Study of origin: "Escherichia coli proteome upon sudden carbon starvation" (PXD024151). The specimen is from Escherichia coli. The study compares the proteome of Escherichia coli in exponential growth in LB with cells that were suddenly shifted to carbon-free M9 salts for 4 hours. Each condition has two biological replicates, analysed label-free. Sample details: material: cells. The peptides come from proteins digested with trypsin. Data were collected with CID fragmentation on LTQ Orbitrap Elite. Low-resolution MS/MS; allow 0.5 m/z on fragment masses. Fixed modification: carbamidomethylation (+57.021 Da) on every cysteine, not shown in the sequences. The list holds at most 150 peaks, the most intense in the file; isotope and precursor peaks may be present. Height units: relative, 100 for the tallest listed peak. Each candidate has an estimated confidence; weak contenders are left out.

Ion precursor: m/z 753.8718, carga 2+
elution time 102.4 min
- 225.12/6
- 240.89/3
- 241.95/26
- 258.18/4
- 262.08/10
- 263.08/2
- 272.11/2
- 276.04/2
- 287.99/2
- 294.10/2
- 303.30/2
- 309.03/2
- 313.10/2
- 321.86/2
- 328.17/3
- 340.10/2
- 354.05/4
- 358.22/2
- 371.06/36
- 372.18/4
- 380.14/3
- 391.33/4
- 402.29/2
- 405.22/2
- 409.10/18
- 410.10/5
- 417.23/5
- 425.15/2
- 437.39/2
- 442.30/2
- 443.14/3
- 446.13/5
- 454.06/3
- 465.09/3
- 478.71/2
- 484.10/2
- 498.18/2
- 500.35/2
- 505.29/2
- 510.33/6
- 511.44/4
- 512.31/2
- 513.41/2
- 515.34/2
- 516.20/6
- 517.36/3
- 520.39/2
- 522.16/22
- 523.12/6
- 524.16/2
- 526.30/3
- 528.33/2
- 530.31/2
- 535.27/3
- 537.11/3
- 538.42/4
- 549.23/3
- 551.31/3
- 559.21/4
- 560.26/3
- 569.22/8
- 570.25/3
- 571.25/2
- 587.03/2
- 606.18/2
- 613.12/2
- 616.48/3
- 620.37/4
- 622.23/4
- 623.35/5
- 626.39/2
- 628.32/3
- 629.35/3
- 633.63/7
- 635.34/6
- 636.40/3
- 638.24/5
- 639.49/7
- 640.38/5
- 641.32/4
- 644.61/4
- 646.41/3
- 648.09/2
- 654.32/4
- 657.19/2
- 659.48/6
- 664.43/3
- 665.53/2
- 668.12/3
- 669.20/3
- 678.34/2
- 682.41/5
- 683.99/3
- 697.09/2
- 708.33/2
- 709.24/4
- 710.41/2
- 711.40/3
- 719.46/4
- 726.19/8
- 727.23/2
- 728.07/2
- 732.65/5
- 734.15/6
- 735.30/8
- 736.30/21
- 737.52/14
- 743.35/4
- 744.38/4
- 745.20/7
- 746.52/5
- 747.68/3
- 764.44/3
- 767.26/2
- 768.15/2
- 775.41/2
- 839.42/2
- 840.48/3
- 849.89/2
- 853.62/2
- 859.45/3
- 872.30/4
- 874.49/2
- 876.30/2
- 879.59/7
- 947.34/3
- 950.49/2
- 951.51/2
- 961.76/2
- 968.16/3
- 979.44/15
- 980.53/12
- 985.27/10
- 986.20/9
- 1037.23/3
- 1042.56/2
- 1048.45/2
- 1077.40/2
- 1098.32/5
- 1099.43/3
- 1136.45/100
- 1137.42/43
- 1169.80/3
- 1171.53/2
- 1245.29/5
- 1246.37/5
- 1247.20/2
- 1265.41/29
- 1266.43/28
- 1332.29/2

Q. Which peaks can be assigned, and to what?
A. y9 1136.45 | y9 M+1 1137.42 | b3 371.06 | y10 1265.41 | y10 M+1 1266.43 | b2 241.95 | y4 522.16 | y3 409.10 | y2 262.08 | b8 985.27 | b6-NH3 726.19 | y5 635.34 | y4 M+1 523.12 | y3 M+1 410.10 | b9 1098.32 | b3-NH3 354.05 | b3 M+1 372.18 | b7 872.30 | y5 M+1 636.40 | b9 M+1 1099.43 | b6-NH3 M+1 727.23

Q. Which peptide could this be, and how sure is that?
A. IQEPCDEILFSR, secure

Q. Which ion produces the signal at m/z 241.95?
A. Peak at m/z 241.95, assigned b2: the first 2 residues (IQ), charge 1+.

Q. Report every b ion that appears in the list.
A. b2, b3, b7, b8 and b9.

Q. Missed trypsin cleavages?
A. No missed cleavages.

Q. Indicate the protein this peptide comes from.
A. UPF0597 protein YhaM (yhaM, P42626), residues 120 to 131.